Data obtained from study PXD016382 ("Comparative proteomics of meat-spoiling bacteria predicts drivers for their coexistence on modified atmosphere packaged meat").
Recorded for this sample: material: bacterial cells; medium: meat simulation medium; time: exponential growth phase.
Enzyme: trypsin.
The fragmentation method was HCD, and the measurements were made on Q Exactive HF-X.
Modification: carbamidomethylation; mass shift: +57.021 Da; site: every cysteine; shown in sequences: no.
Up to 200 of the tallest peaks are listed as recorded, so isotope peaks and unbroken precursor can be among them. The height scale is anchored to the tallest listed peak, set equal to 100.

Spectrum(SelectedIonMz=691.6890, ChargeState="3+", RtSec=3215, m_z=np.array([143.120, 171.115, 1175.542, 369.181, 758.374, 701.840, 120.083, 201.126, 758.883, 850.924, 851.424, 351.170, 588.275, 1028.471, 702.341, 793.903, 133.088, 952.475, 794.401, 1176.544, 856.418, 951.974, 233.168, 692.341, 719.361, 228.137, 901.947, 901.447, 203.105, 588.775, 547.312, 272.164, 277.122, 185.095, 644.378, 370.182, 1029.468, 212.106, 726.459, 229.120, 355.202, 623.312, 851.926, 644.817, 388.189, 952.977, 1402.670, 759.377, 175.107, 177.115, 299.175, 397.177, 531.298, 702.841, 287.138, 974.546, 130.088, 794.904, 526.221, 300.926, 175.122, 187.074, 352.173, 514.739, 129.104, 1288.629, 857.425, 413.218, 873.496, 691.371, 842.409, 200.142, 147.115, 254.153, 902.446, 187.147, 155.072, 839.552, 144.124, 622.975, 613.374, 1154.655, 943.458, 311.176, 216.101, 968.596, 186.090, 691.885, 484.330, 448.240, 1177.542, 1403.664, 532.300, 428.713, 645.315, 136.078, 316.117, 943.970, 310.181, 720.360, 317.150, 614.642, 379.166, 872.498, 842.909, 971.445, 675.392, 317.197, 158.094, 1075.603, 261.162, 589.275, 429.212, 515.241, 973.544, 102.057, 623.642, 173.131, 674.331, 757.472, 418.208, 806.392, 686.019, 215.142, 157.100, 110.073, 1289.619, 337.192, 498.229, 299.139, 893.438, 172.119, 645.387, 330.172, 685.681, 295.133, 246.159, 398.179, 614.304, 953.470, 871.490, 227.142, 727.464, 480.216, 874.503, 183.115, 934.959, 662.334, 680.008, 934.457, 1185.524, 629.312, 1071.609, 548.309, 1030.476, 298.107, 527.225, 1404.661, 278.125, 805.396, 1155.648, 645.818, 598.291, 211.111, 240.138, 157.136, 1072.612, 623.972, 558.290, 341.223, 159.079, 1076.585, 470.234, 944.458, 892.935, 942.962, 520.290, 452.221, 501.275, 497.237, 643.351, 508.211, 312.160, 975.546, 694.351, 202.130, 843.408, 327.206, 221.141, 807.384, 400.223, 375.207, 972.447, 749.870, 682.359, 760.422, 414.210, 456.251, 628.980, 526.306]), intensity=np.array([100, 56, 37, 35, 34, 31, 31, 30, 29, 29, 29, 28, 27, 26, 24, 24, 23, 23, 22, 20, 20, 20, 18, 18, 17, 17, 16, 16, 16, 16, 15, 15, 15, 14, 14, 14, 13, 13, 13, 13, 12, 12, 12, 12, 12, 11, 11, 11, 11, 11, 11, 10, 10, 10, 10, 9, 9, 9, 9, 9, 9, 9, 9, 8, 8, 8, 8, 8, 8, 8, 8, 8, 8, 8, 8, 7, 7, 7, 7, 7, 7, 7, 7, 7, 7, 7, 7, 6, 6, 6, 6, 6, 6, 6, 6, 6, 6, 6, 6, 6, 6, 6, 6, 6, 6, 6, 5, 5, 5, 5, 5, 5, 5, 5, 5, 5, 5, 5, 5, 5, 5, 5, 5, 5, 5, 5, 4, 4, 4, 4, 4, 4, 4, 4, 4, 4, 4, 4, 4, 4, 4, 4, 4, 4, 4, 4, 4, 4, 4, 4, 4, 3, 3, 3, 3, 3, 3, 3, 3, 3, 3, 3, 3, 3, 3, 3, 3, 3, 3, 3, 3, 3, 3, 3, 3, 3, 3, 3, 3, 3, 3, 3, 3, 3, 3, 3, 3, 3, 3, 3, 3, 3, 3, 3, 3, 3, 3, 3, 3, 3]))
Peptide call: AVTTNALNIFGDHGDVMAAR
Posterior probability: 0.99
Other contenders: none found
Mods: none
Theoretical neutral mass: 2072.0109 Da
Error: +16.5 ppm
Matched intensity: 60%
Source protein: Pyruvate:ferredoxin (Flavodoxin) oxidoreductase (nifJ, A0AAW9JV02)
Protein positions: 114-133
Precursor neutral mass: 2072.045 Da
Residues the ladder does not order: A1-V2, A6-L7
Explained peaks:
* 110.073 = imm(H)
* 120.083 = imm(F)
* 143.120 = a2+
* 144.124 = a2+ iso1
* 158.094 = y1-NH3+
* 171.115 = b2+
* 172.119 = b2+ iso1
* 173.131 = int. VT-CO
* 175.122 = y1+
* 183.115 = int. VT-H2O
* 185.095 = int. TT-H2O
* 186.090 = int. NA
* 200.142 = int. LN-CO
* 201.126 = int. VT
* 202.130 = int. VT iso1
* 203.105 = int. TT
* 216.101 = int. TN
* 228.137 = int. LN
* 233.168 = int. IF-CO
* 246.159 = y2+
* 254.153 = b3-H2O+
* 261.162 = int. IF
* 272.164 = b3+
* 287.138 = int. TNA
* 299.139 = int. TTN-H2O
* 299.175 = int. NAL
* 317.150 = int. TTN
* 317.197 = y3+
* 341.223 = int. LNI
* 355.202 = b4-H2O+
* 375.207 = int. NIF
* 388.189 = int. TTNA
* 400.223 = int. TNAL
* 413.218 = int. NALN
* 428.713 = y8++
* 429.212 = y8++ iso1
* 448.240 = y4+
* 470.234 = b5-NH3+
* 514.739 = y10++
* 515.241 = y10++ iso1
* 547.312 = y5+
* 588.275 = y11++
* 588.775 = y11++ iso1
* 589.275 = y11++ iso2
* 644.817 = y12++
* 645.315 = y12++ iso1
* 645.818 = y12++ iso2
* 662.334 = y6+
* 685.681 = precursor-H2O+++
* 686.019 = precursor-H2O+++ iso1
* 701.840 = y13++
* 702.341 = y13++ iso1
* 702.841 = y13++ iso2
* 719.361 = y7+
* 720.360 = y7+ iso1
* 749.870 = y14-NH3++
* 793.903 = y15++
* 794.401 = y15++ iso1
* 794.904 = y15++ iso2
* 842.409 = y16-NH3++
* 842.909 = y16-NH3++ iso1
* 843.408 = y16-NH3++ iso2
* 850.924 = y16++
* 851.424 = y16++ iso1
* 851.926 = y16++ iso2
* 856.418 = y8+
* 857.425 = y8+ iso1
* 892.935 = y17-NH3++
* 893.438 = y17-NH3++ iso1
* 901.447 = y17++
* 901.947 = y17++ iso1
* 902.446 = y17++ iso2
* 942.962 = y18-H2O++
* 943.458 = y18-NH3++
* 951.974 = y18++
* 952.475 = y18++ iso1
* 952.977 = y18++ iso2
* 953.470 = y18++ iso3
* 971.445 = y9+
* 972.447 = y9+ iso1
* 1028.471 = y10+
* 1029.468 = y10+ iso1
* 1030.476 = y10+ iso2
* 1175.542 = y11+
* 1176.544 = y11+ iso1
* 1177.542 = y11+ iso2
* 1288.629 = y12+
* 1402.670 = y13+
* 1403.664 = y13+ iso1
* 1404.661 = y13+ iso2
Looks chimeric with: EVGEEIIEPLVR, 2+, precursor 691.89. Ions: b2+ 229.120, y4+ 484.330, y5+ 613.374, y6+ 726.459, y8+ 968.596, y10+ 1154.655